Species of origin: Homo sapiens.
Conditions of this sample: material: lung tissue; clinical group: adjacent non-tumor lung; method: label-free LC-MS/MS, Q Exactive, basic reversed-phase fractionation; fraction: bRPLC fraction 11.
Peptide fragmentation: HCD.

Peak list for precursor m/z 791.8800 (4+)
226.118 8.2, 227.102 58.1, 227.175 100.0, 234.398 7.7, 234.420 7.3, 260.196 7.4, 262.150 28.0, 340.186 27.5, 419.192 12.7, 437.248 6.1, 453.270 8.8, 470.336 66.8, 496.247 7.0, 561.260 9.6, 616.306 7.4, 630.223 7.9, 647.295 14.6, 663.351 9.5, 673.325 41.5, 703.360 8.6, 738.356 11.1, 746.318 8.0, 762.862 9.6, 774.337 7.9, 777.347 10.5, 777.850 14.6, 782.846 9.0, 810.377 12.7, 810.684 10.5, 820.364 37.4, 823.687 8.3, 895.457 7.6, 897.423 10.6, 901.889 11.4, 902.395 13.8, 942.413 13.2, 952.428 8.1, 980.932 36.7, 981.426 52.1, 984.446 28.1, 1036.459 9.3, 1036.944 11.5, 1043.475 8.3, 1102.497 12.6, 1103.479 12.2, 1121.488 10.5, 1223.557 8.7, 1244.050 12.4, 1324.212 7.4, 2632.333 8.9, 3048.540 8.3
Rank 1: LILPEIGPQDQGTYSC[+57.0215]VATHSSHGPQESR
How sure: very strong
Calculated mass: 3163.4993 Da | Precursor mass error: -2.6 ppm | From protein: Advanced glycosylation end product-specific receptor (AGER, Q15109) | Position in protein: 286-314 | Neutral mass: 3163.491 Da
Assignments:
226.118: PQ internal
227.102: PE internal
227.175: b2
262.150: y2
340.186: LPE internal
453.270: ILPE internal
561.260: y10^2
616.306: y5
647.295: y12^2
673.325: y6
810.377: y7
820.364: y15^2
897.423: y8
901.889: y16^2
902.395: y16^2 M+1
942.413: y26^3
952.428: y17^2
980.932: y18^2
981.426: y18^2 M+1
984.446: y9
1036.459: y19-17^2
1102.497: y20^2
1103.479: y10-18
1121.488: y10